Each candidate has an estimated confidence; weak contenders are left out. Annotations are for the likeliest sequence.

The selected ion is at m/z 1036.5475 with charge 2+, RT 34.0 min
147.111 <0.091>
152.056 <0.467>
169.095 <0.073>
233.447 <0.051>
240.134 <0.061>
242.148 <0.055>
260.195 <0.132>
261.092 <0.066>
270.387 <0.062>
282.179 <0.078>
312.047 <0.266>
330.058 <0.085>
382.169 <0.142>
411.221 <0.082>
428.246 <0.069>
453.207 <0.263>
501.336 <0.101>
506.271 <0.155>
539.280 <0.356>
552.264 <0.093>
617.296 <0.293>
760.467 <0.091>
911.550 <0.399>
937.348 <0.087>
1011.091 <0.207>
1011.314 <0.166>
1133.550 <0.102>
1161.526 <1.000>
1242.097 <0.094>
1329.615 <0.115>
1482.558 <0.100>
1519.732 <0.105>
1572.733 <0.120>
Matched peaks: y1 +K = 147.11, y2 +I = 260.20, y4 +QI = 501.34, y8 = 911.55, b5 = 617.30, b11 = 1161.53, b13 +PA = 1329.62, int PAL = 282.18, int PALE = 411.22, int PALEQ = 539.28
Proposed sequence: (+27.99)-RFGLDGGEAMVPALEQIIK
Confidence: very low, 35%
Alternative assignments: n/a
Observed mass: 2071.080 Da

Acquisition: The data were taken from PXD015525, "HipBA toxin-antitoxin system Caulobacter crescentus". Biological source: Caulobacter vibrioides NA1000. Sample details: strain: NA1000; material: cells; genotype: wild type; time: exponential phase; medium: PYE; extract: SCX fraction, IMAC phosphopeptide enrichment. Digest: trypsin. The spectra come from Q Exactive, and fragmentation was by HCD.